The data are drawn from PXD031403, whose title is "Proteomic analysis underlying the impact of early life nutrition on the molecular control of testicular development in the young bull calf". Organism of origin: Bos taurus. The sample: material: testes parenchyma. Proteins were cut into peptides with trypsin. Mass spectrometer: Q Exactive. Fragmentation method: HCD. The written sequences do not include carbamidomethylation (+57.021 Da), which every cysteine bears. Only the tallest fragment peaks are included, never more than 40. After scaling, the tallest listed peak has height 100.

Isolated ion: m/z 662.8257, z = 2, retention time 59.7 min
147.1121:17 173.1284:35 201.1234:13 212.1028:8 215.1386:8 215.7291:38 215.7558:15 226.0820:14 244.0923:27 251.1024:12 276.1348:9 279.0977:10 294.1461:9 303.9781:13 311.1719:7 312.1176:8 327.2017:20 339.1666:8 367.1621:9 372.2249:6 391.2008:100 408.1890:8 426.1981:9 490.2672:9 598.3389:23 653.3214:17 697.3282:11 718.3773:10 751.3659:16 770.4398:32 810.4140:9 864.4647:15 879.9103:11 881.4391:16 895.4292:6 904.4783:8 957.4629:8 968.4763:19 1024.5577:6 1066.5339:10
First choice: ENLSYDLVPM[Oxidation]K
Estimated confidence: almost certain, 99%
Not ruled out: none in contention
Calculated monoisotopic mass: 1323.6381 Da; Mass error: -0.9 ppm; Matched intensity: 44%; From protein: Heat shock protein 105 kDa (HSPH1, Q0IIM3); Protein positions: 85-95; Protein's organism: Bos taurus; Measured neutral mass: 1323.637 Da
Fragment ions: 147.1121 y1, 226.0820 b2-H2O, 244.0923 b2, 276.1348 y2-H2O, 294.1461 y2, 327.2017 y3-CH4SO, 339.1666 b3-H2O, 391.2008 y3, 426.1981 b4-H2O, 490.2672 y4, 718.3773 y6, 881.4391 y7, 904.4783 y8-CH4SO, 968.4763 y8